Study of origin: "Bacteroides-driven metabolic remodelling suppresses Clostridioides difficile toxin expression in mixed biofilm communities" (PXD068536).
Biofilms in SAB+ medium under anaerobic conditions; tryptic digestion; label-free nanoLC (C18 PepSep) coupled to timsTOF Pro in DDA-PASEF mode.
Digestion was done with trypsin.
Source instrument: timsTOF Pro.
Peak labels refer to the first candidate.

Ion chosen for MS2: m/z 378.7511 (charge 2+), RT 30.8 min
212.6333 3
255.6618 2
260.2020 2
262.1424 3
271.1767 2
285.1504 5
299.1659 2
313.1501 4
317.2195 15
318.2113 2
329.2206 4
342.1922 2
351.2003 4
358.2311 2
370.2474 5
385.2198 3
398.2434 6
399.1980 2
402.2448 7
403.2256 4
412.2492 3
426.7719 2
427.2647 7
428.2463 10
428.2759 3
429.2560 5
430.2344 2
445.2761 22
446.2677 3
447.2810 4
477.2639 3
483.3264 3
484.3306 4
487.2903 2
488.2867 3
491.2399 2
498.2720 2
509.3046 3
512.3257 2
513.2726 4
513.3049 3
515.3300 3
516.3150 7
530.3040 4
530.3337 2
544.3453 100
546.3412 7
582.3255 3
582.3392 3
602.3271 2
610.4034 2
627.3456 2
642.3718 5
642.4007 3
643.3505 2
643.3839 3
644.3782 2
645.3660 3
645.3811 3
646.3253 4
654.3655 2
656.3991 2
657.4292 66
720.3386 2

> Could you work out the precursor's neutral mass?
By the relation M = (m/z − 1.00728) × 2, M is 755.488 Da.

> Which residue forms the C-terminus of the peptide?
Lysine (K).

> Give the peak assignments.
260.2020 y2; 317.2195 y3; 329.2206 y6^2+; 398.2434 int LVQG; 427.2647 y4-18; 428.2463 y4-17; 445.2761 y4; 544.3453 y5; 610.4034 b6; 657.4292 y6

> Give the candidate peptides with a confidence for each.
VLVQGLK (99%)

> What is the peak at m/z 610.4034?
At m/z 610.4034 the ion is b6, which denotes the first 6 residues (VLVQGL), charge 1+.

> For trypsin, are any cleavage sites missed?
Zero missed sites.

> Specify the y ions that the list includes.
y2, y3, y4, y5 and y6.